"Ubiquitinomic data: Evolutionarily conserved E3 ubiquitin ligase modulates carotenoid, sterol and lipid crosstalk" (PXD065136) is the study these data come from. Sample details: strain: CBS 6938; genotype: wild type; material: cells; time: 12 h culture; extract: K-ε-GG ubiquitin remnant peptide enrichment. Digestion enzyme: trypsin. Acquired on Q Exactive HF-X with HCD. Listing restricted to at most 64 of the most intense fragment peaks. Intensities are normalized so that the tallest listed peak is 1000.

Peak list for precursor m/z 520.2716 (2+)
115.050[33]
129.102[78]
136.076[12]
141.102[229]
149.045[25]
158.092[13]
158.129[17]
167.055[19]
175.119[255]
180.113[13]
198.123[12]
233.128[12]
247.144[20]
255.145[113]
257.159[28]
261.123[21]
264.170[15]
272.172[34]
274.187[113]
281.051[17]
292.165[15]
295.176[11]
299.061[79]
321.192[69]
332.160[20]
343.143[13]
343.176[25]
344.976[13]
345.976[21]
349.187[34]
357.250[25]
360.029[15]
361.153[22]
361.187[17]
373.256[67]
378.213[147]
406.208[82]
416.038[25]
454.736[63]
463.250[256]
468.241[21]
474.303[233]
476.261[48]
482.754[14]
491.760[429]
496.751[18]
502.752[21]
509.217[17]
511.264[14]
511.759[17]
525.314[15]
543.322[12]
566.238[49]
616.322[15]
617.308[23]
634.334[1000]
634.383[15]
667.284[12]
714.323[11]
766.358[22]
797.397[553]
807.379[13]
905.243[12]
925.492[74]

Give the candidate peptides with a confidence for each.
1) K[GG]YC[Carbamidomethyl]TVVR	99%

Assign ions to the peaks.
y(5) 634.334
y(6) 797.397
y(1) 175.119
y(4) 474.303
a(2) 378.213
y(2) 274.187
b(2) 406.208
y(3) 373.256
b(3) 566.238
y(2)-NH3 257.159
y(5)-NH3 617.308
b(5) 766.358
int(C[Carbamidomethyl]TV) 361.153
precursor-NH3++ 511.759
y(5)-H2O 616.322
precursor-H2O++ 511.264
int(C[Carbamidomethyl]TV-H2O) 343.143
y(1)-NH3 158.092
Y immonium 136.076
b(4) 667.284